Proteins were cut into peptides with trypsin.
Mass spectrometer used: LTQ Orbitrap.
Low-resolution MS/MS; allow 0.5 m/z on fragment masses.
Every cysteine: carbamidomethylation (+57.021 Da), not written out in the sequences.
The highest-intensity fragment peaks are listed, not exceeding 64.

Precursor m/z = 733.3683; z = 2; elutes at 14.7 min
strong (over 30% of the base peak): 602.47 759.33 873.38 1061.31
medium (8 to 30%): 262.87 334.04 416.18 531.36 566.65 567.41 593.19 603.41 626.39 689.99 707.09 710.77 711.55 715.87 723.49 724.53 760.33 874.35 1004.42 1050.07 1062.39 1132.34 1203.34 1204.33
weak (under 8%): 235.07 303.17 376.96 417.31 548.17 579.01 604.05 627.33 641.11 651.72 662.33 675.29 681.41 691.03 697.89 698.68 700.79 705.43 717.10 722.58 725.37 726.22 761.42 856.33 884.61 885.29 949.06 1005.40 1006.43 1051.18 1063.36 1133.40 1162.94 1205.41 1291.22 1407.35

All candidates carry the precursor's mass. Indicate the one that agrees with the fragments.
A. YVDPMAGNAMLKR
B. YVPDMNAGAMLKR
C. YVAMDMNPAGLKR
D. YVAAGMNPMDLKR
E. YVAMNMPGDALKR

D. Matching the b and y ions to the spectrum gives 8 for A, 9 for B, 13 for C, 19 for D and 13 for E.

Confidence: 99%
Fragment annotation: 235.07 = a2, 262.87 = b2, 303.17 = y2, 334.04 = b3, 376.96 = a4, 416.18 = y3, 417.31 = y3 M+1, 531.36 = y4 or y9(2+), 566.65 = y10(2+), 593.19 = b6, 602.47 = y11(2+), 651.72 = y12(2+), 662.33 = y5, 707.09 = b7, 724.53 = prec-H2O(2+), 759.33 = y6, 760.33 = y6 M+1, 856.33 = y7-NH3, 873.38 = y7, 874.35 = y7 M+1, 1004.42 = y8, 1005.40 = y8 M+1, 1061.31 = y9, 1062.39 = y9 M+1, 1132.34 = y10, 1133.40 = y10 M+1, 1203.34 = y11, 1204.33 = y11 M+1